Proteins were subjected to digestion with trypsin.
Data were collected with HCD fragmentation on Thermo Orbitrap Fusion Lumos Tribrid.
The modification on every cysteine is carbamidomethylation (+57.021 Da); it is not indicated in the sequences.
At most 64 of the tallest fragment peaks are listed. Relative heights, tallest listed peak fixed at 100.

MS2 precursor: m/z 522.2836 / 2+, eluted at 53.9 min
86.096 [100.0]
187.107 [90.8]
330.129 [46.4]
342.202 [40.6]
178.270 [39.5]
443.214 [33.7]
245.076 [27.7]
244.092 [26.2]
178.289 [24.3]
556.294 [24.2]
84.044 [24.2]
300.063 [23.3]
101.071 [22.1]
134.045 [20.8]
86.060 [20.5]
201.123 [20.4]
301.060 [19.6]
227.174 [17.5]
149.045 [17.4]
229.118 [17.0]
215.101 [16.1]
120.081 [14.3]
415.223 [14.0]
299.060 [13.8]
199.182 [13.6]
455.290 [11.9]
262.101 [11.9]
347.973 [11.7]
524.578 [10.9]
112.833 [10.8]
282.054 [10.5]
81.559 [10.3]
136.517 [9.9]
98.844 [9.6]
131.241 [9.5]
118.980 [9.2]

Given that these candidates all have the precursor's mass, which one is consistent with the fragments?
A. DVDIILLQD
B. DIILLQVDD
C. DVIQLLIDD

Option A: DVDIILLQD. b and y ions with a match: 6 for A, 4 for B and 2 for C.

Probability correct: 0.99
Identified fragments: 86.096 (immonium L/I), 187.107 (a2), 330.129 (b3), 342.202 (internal-DII), 443.214 (b4), 245.076 (y2-NH3), 244.092 (y2-H2O), 556.294 (b5), 84.044 (immonium Q-NH3), 101.071 (immonium Q), 134.045 (y1), 201.123 (internal-DI-CO), 227.174 (internal-II), 229.118 (internal-DI), 215.101 (b2), 199.182 (internal-II-CO), 262.101 (y2)